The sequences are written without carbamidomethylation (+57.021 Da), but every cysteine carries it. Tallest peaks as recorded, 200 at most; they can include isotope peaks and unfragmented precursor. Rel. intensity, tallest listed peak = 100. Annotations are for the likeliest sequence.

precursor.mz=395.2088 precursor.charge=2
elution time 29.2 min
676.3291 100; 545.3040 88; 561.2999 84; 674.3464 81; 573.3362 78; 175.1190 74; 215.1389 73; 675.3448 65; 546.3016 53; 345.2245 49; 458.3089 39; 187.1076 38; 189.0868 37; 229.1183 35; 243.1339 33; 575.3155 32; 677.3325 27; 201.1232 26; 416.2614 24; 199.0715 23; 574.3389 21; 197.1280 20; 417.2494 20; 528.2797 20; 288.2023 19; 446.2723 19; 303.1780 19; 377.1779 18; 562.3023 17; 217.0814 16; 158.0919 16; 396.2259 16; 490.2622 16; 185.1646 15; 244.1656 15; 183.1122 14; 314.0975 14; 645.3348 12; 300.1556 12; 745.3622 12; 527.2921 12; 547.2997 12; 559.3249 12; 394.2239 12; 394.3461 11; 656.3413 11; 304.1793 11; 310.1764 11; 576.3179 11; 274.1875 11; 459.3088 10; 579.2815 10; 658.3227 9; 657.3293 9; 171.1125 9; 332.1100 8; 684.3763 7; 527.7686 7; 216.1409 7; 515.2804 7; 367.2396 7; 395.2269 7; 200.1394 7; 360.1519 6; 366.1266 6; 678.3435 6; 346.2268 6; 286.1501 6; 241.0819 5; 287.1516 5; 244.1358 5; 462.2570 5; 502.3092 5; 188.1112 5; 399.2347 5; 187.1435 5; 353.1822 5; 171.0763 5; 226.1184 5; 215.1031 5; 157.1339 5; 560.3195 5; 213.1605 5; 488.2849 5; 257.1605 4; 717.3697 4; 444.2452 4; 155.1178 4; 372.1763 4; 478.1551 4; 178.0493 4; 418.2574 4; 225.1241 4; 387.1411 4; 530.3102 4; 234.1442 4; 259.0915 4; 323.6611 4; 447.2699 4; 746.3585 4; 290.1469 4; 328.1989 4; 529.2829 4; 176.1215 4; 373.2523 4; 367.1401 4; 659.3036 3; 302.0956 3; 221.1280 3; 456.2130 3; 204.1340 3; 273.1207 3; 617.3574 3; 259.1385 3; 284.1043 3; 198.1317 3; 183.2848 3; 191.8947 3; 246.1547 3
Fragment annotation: 175.1190: y1; 290.1469: y2; 377.1779: y3; 490.2622: y4; 561.2999: y5; 676.3291: y6; 229.1183: b2; 300.1556: b3; 158.0919: y1-NH3; 273.1207: y2-NH3; 360.1519: y3-NH3; 659.3036: y6-NH3; 201.1232: a2; 176.1215: y1 isotope; 562.3023: y5 isotope; 677.3325: y6 isotope
ID: IDALSDR (very likely, 95%)
Molecular formula: C32H56N10O13
Share of listed intensity explained: 24%
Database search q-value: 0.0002
Taxon: Aquifex aeolicus
Residues the ladder does not order: none
Another precursor seems to contribute: LEELGAR, 2+, precursor 394.22. Ions: 243.1339: b2; 246.1547: y2; 303.1780: y3; 372.1763: b3; 416.2614: y4; 545.3040: y5; 674.3464: y6

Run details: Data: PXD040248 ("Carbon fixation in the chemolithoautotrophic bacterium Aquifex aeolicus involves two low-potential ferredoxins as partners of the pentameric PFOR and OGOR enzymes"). The sample derives from Aquifex aeolicus. Proteins were proteolysed with trypsin. Measured on Q Exactive (HCD).